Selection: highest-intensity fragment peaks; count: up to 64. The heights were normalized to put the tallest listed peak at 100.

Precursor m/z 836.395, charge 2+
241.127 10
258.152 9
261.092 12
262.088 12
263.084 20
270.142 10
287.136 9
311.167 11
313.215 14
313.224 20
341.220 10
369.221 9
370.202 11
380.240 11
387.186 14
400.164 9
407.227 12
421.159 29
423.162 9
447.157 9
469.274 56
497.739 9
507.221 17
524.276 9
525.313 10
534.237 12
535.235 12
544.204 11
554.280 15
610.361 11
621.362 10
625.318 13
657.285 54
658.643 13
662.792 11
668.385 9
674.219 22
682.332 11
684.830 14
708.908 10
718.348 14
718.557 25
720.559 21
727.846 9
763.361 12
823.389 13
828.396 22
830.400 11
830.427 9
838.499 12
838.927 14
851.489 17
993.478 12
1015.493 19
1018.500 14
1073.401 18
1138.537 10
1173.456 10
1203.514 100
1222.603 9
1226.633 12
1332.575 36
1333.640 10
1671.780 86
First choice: DAMEPLPAEIALSDAE
Confidence: likely
Also possible: none found
Fragment matches:
241.127 10 n/a
258.152 9 n/a
261.092 12 n/a
262.088 12 n/a
263.084 20 n/a
270.142 10 n/a
287.136 9 n/a
311.167 11 n/a
313.215 14 n/a
313.224 20 n/a
341.220 10 n/a
369.221 9 n/a
370.202 11 n/a
380.240 11 n/a
387.186 14 n/a
400.164 9 n/a
407.227 12 n/a
421.159 29 y4
423.162 9 n/a
447.157 9 b4
469.274 56 n/a
497.739 9 n/a
507.221 17 n/a
524.276 9 n/a
525.313 10 n/a
534.237 12 y5
535.235 12 n/a
544.204 11 b5
554.280 15 n/a
610.361 11 n/a
621.362 10 n/a
625.318 13 n/a
657.285 54 b6
658.643 13 n/a
662.792 11 n/a
668.385 9 n/a
674.219 22 n/a
682.332 11 n/a
684.830 14 n/a
708.908 10 n/a
718.348 14 y7
718.557 25 n/a
720.559 21 n/a
727.846 9 n/a
763.361 12 n/a
823.389 13 n/a
828.396 22 n/a
830.400 11 n/a
830.427 9 n/a
838.499 12 n/a
838.927 14 n/a
851.489 17 n/a
993.478 12 n/a
1015.493 19 y10
1018.500 14 n/a
1073.401 18 n/a
1138.537 10 b11
1173.456 10 n/a
1203.514 100 n/a
1222.603 9 n/a
1226.633 12 n/a
1332.575 36 n/a
1333.640 10 n/a
1671.780 86 n/a

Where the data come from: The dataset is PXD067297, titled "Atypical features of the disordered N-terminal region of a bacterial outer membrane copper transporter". The sample was obtained from Caulobacter vibrioides NA1000. Recorded for this sample: strain: NA1000; medium: PYE. Digested with trypsin. Measurements were performed with timsTOF Pro as the instrument.